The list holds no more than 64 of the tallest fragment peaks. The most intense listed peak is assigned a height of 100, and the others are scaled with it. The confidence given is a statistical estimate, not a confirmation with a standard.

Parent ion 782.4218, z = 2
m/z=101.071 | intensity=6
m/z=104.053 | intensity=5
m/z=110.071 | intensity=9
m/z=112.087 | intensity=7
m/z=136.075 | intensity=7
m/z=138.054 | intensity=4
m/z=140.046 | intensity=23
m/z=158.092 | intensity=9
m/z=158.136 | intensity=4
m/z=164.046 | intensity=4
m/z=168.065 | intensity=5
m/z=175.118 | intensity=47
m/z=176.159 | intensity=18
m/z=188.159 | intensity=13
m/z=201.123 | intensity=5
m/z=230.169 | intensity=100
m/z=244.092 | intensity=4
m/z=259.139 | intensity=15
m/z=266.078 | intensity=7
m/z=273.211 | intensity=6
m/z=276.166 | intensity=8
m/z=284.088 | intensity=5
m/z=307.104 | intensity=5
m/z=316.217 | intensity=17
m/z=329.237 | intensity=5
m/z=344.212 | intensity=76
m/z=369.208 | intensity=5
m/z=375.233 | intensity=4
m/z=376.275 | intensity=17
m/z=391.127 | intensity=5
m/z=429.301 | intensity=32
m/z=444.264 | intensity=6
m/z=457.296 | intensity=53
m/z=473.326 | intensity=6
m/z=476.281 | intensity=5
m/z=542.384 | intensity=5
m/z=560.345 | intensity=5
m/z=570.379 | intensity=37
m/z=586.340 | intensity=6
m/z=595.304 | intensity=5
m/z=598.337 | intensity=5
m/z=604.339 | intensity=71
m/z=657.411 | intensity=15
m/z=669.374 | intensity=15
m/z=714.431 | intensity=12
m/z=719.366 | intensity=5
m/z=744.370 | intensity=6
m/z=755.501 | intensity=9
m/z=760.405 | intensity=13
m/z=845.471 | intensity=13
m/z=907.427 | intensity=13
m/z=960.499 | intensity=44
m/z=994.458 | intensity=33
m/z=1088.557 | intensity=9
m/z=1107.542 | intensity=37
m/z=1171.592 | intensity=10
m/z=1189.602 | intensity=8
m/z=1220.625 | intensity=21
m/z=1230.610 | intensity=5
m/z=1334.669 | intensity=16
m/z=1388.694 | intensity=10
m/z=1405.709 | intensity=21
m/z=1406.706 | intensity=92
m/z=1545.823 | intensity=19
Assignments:
101.071 imm Q
104.053 imm M
112.087 imm R-NH3
158.092 y1-NH3
175.118 y1
201.123 int IS
230.169 cleaved tag
244.092 int DQ
259.139 y2-NH3
276.166 y2
316.217 a1
344.212 b1
375.233 y3
391.127 int SGMD
429.301 a2
457.296 b2
476.281 y4
542.384 a3
570.379 b3
604.339 y5
657.411 b4
714.431 b5
719.366 y6
845.471 b6
907.427 y8
960.499 b7
994.458 y9
1088.557 b8
1107.542 y10
1171.592 b9-H2O
1189.602 b9
1220.625 y11
Top hit: (+229.16)-NIISGMDQTVTR
Chance of being right: 0.99
Alternatives: -
Elemental formula: C62[13C]4H115N18[15N]O22S | Matched intensity: 66% | Bonds covered: 11 of 11 | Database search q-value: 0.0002

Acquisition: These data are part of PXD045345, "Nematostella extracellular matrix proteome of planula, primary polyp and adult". Sample from Nematostella vectensis. Recorded for this sample: material: decellularized mesoglea (extracellular matrix). The proteins underwent trypsin digestion. Measurements were performed with Q Exactive as the instrument.